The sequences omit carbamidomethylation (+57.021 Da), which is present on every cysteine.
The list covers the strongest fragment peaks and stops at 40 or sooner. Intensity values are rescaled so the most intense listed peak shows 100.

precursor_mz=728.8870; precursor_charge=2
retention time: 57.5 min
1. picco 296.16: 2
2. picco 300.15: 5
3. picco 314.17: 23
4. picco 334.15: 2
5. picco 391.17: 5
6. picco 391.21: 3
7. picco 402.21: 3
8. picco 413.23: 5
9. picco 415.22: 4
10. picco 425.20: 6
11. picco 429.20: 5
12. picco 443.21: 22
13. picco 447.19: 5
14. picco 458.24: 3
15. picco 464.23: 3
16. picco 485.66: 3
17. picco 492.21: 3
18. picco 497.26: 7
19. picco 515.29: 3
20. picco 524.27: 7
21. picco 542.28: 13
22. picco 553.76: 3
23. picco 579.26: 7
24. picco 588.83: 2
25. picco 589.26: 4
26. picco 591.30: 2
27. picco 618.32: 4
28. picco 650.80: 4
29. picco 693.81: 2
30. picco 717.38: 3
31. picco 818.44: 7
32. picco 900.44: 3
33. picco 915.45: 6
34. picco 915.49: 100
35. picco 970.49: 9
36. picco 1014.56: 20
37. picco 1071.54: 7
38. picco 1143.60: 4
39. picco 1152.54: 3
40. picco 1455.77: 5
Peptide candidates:
* ELAEVPTVDIQSR	confident
Modifications: none
Error: +1.7 ppm
Protein: TonB-linked outer membrane protein, SusC/RagA family (BKM63_14205, A0A1J7BSJ3)
Residues: 262-274
Protein's organism: Flavobacterium johnsoniae
Observed mass: 1455.759 Da
Interpreted peaks:
* 296.16 = b(3)-18
* 300.15 = AEV internal
* 314.17 = b(3)
* 415.22 = a(4)
* 425.20 = b(4)-18
* 443.21 = b(4)
* 458.24 = y(8)(2+)
* 524.27 = b(5)-18
* 542.28 = b(5)
* 618.32 = y(5)
* 717.38 = y(6)
* 818.44 = y(7)
* 915.49 = y(8)
* 1014.56 = y(9)
* 1143.60 = y(10)

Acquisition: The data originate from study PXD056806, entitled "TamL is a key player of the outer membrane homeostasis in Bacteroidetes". organism=Flavobacterium johnsoniae. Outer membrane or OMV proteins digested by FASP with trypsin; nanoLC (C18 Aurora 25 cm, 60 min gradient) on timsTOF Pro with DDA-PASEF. Recorded for this sample: medium: CYE medium. The sample was digested using trypsin. Spectra were acquired on timsTOF Pro.